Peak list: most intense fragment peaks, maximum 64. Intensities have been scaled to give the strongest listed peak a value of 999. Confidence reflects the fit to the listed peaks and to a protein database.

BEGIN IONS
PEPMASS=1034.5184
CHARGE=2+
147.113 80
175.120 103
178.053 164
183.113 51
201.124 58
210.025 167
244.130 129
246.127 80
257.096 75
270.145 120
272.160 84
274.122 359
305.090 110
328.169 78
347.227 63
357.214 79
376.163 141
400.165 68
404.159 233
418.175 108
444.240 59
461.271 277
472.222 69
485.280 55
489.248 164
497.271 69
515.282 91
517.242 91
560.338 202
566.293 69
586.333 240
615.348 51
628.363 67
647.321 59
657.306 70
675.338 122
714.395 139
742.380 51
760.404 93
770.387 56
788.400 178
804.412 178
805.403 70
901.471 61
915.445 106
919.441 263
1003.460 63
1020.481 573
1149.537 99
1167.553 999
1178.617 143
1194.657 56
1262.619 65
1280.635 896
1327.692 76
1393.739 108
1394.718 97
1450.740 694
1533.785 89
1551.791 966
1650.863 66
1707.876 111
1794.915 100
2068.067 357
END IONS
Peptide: LC[Carbamidomethyl]SGVTGLLFTDEDVNTVK (0.99)
Mass error: +1.4 ppm; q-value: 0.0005; Taxon: Saccharomyces cerevisiae; Neutral mass: 2067.022 Da; Order taken from the database: L1-C2, E13-D14, T17-V18
Fragment ions: 147.113: y1 | 183.113: int VT-H2O | 201.124: int VT | 244.130: int SGV | 246.127: a2 | 272.160: int TGL | 274.122: b2 | 305.090: int C[Carbamidomethyl]SG | 347.227: y3 | 400.165: b4-H2O | 404.159: int C[Carbamidomethyl]SGV | 418.175: b4 | 444.240: y4-NH3 | 461.271: y4 | 489.248: a5 | 517.242: b5 | 560.338: y5 | 657.306: b7-H2O | 760.404: a8 | 770.387: b8-H2O | 788.400: b8 | 804.412: y7 | 901.471: b9 | 919.441: y8 | 1003.460: y9-NH3 | 1020.481: y9 | 1149.537: y10-H2O | 1167.553: y10 | 1262.619: y11-H2O | 1280.635: y11 | 1393.739: y12 | 1450.740: y13 | 1533.785: y14-H2O | 1551.791: y14 | 1650.863: y15 | 1707.876: y16 | 1794.915: y17

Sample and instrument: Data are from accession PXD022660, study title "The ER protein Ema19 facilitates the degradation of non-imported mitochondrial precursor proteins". Organisms in this study: Chlamydomonas reinhardtii and Saccharomyces cerevisiae. The sample: material: cell lysate; medium: full medium with 2% glucose; extract: GFP-Trap co-immunoprecipitation, on-bead tryptic digest. Proteolysis was carried out with trypsin. MS/MS acquired on Q Exactive HF. The software merged each recognised isotope cluster into one peak at charge 1.